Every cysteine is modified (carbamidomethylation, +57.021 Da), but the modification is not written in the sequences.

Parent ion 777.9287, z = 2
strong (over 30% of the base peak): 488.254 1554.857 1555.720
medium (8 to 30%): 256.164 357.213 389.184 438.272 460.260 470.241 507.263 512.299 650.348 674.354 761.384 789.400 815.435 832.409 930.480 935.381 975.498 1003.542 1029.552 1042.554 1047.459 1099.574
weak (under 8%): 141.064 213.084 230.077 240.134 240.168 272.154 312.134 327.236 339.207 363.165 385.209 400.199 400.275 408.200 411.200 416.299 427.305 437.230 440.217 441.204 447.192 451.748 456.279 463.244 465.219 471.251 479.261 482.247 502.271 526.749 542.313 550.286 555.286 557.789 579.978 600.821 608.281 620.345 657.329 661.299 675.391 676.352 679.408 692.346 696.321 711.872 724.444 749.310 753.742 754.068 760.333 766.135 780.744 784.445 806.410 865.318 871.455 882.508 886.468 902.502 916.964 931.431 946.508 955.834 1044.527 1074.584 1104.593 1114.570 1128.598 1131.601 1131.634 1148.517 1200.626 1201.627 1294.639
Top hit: VGVVTGPLASPISSDR (confidence 90%)
Formula: C67H115N19O23
Theoretical neutral mass: 1553.8413 Da
Bond coverage: 7 of 15
Source protein: LacI-family transcriptional regulator (CCNA_01699, A0A0H3CA26)
Order taken from the database: V1-V3, P7-L8, P11-R16
Annotation: parent = 1554.857, y11 = 1099.574, b3 = 256.164, y8 = 832.409, y7 = 761.384, y10 = 1042.554, y13++ = 650.348, b5-H2O = 438.272, y6 = 674.354, b5 = 456.279, y12 isotope = 1201.627, y12 = 1200.626, y4-NH3 = 447.192, y6-NH3 = 657.329, y12++ = 600.821, y11++ = 550.286, y8-NH3++ = 408.200

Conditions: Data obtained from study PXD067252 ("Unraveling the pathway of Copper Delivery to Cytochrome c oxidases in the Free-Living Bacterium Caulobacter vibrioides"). The sample under study is from Caulobacter vibrioides NA1000. Sample conditions: strain: NA1000; material: whole cells. The digest was prepared with trypsin. The instrument was timsTOF Pro.